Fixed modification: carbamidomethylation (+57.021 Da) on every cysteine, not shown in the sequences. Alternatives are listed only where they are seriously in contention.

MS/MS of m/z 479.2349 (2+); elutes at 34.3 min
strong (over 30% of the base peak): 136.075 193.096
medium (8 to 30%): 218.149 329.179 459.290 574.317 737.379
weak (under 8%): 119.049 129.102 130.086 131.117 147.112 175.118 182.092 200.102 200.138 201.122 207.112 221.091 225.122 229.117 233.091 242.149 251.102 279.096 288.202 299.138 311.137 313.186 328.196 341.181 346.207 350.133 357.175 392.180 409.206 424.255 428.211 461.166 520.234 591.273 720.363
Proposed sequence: GYYDIQAK
Certainty: confident
Theoretical neutral mass: 956.4603 Da; Mass error: -5.3 ppm; Bond coverage: 6 of 7; Precursor neutral mass: 956.455 Da; Order not fixed by the main ion series: G1-Y2
Assignments: 129.102 (y_1-H2O), 130.086 (y_1-NH3), 136.075 (Imm-Y), 147.112 (y_1), 193.096 (a_2), 200.102 (int QA), 200.138 (y_2-H2O), 201.122 (y_2-NH3), 218.149 (y_2), 221.091 (b_2), 229.117 (int DI), 242.149 (int IQ), 251.102 (int YD-CO), 279.096 (int YD), 313.186 (int IQA), 328.196 (y_3-H2O), 329.179 (y_3-NH3), 346.207 (y_3), 357.175 (int DIQ), 392.180 (int YDI), 428.211 (int DIQA), 459.290 (y_4), 520.234 (int YDIQ), 574.317 (y_5), 737.379 (y_6)

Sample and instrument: Sampled organism(s): Homo sapiens. Fragmented by HCD.